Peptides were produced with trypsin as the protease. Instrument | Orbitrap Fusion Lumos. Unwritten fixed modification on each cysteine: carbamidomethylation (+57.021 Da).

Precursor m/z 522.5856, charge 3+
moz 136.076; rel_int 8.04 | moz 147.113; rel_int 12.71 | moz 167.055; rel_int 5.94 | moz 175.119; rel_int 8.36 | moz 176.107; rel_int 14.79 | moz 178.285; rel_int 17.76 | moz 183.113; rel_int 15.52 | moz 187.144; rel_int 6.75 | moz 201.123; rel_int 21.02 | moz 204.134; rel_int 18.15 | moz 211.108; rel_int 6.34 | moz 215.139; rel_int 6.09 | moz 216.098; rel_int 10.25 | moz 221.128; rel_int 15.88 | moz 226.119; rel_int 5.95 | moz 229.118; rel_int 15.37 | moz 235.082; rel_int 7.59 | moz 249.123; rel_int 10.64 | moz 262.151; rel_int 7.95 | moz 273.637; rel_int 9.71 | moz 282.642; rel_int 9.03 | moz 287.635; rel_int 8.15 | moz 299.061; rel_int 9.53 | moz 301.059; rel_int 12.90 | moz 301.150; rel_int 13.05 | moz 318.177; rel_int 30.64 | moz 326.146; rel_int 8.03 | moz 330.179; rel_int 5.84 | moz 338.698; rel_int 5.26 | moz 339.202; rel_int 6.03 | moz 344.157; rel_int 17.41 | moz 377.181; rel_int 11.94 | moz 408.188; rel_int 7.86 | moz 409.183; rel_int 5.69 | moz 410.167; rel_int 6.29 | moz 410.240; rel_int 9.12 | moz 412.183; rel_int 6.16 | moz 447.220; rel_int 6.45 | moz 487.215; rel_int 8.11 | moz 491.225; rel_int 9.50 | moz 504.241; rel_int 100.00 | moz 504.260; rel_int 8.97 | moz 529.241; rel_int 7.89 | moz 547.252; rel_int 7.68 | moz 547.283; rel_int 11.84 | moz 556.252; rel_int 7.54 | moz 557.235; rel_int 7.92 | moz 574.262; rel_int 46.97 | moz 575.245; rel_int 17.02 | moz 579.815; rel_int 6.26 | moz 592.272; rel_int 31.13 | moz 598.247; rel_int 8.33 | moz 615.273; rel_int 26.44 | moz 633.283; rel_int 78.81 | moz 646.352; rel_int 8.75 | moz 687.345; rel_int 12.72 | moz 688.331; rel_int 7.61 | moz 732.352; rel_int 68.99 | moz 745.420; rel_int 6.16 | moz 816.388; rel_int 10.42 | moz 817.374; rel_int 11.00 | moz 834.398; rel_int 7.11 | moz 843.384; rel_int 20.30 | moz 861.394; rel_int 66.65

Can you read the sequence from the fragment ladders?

Precursor m/z 522.5856 at 3+ works out to 1564.735 Da neutral mass.

Series: y; read from: C-terminus; start: water plus a proton (19.018):
y1 147.113: +128.095 = K
y2 204.134: +57.021 = G
y3 318.177: +114.043 = N
y4 447.220: +129.043 = E
y5 504.241: +57.021 = G
y6 633.283: +129.042 = E
y7 732.352: +99.069 = V
y8 861.394: +129.042 = E
Final y -> MH+: 704.35 = an unassigned stretch

From the N-terminus, the b series, with one proton (1.007) as its origin:
b2 249.123: +248.116 = a gap that may be F + T (this step gives no order)
b ion 377.181: +128.058 = a gap that may be Q, or A + G (this step gives no order)
b ion 491.225: +114.044 = N
b ion 592.272: +101.047 = T
b ion 834.398: +242.126 = a gap that may be E + L/I, or K + N (this step gives no order)

From b 592.272, y 861.394 and the neutral mass: 113.08 = L/I

These steps get as far as {248.116}{128.058}NTLEVEGENGK, leaving the gaps open. Leu and Ile weigh the same, so both are written L.

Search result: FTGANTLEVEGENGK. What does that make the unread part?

Gap 248.116 -> FT (248.116)
Gap 128.058 -> GA (128.059)
Whole peptide: calculated 1564.737 Da, measured 1564.735.

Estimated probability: 0.99
What each peak is: 147.113 -> y1; 204.134 -> y2; 318.177 -> y3; 447.220 -> y4; 504.241 -> y5; 633.283 -> y6; 732.352 -> y7; 861.394 -> y8; 249.123 -> b2; 377.181 -> b4; 491.225 -> b5; 592.272 -> b6; 834.398 -> b8; 301.150 -> y3-NH3; 487.215 -> y5-NH3; 615.273 -> y6-H2O; 843.384 -> y8-H2O; 574.262 -> b6-H2O; 575.245 -> b6-NH3; 687.345 -> b7-H2O; 688.331 -> b7-NH3; 816.388 -> b8-H2O; 817.374 -> b8-NH3; 221.128 -> a2; 187.144 -> internal-TL-CO; 201.123 -> internal-EV-CO; 211.108 -> internal-EV-H2O; 215.139 -> internal-TL; 216.098 -> internal-NT; 229.118 -> internal-EV; 344.157 -> internal-TGAN